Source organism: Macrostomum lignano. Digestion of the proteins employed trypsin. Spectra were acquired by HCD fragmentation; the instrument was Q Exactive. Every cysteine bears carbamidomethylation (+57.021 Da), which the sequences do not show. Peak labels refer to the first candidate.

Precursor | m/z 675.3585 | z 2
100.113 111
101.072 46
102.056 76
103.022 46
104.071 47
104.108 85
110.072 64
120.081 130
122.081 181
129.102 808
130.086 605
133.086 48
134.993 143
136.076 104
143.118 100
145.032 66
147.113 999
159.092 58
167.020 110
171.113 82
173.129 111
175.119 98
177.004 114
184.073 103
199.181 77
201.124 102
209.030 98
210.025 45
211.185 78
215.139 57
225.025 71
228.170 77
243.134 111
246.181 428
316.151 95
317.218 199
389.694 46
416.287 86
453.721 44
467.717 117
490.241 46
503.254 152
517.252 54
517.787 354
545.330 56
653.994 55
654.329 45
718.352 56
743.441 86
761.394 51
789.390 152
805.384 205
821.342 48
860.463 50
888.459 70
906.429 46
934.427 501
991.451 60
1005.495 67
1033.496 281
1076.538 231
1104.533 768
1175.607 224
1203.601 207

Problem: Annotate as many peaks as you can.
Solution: y1 +K = 147.11, y2 +V = 246.18, y3 +A = 317.22, y4 +V = 416.29, y5 +E = 545.33, y9^2 = 517.79, b2 +LS = 201.12, b3 +D = 316.15, b7 = 805.38, b8 +E = 934.43, b8^2 = 467.72, b9 +V = 1033.50, b9^2 = 517.25, b10 +A = 1104.53, b11 +V = 1203.60, y1-18 = 129.10, y1-17 = 130.09, y2-18 = 228.17, a2 = 173.13, a8 = 906.43, a9 = 1005.50, a10 = 1076.54, a11 = 1175.61, int VA-28 = 143.12, int VA = 171.11, int DFRA = 490.24, E immonium = 102.06, F immonium = 120.08

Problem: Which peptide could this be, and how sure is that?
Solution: LSDFRADEVAVK (near certain, 99%)

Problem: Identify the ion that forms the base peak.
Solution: The signal at m/z 147.113 corresponds to y1, namely the last residue (K), charge 1+.